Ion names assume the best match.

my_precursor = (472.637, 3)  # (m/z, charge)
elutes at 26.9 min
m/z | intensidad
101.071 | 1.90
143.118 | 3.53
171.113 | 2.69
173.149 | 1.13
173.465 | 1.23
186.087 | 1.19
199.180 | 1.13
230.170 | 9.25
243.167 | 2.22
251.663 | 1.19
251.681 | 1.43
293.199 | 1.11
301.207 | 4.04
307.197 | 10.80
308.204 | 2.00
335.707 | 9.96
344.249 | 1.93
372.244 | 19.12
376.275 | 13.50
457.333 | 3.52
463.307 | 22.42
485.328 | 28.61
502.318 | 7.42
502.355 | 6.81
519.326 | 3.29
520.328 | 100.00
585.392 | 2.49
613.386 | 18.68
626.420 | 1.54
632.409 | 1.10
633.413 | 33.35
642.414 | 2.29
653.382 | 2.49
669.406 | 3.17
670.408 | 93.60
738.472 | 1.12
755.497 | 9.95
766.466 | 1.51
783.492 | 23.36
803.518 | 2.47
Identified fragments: 376.275 = y1, 463.307 = y2, 520.328 = y3, 633.413 = y4, 803.518 = y6, 301.207 = b1, 372.244 = b2, 485.328 = b3, 613.386 = b4, 670.408 = b5, 783.492 = b6, 502.318 = y3-18, 251.663 = y3-18^2, 308.204 = y4-18^2, 653.382 = b5-17, 766.466 = b6-17, 344.249 = a2, 457.333 = a3, 585.392 = a4, 642.414 = a5, 755.497 = a6, 143.118 = int(GL-28), 171.113 = int(GL), 186.087 = int(QG), 101.071 = Imm-Q, 230.170 = whole tag
Best hit: (tmt)-AALQGLLGSK(tmt) [secure, 99%]
Elemental formula: C58[13C]8H116N14[15N]2O17 | Calculated mass: 1414.8913 Da | From protein: Isochorismatase-like domain-containing protein (CTHT_0024050, G0S546) | Protein positions: 201-210 | Organism: Chaetomium thermophilum

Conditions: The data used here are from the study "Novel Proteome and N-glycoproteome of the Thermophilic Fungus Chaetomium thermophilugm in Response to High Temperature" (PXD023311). Species: Thermochaetoides thermophila. Sample conditions: strain: CGMCC 3.17990; material: mycelium; medium: CCM medium; time: 3 days growth; temperature: 30, 50 and 55 °C mixed in one TMT set; fraction: 16. Protein digestion was performed with trypsin. Run on Q Exactive Plus, fragmented with HCD.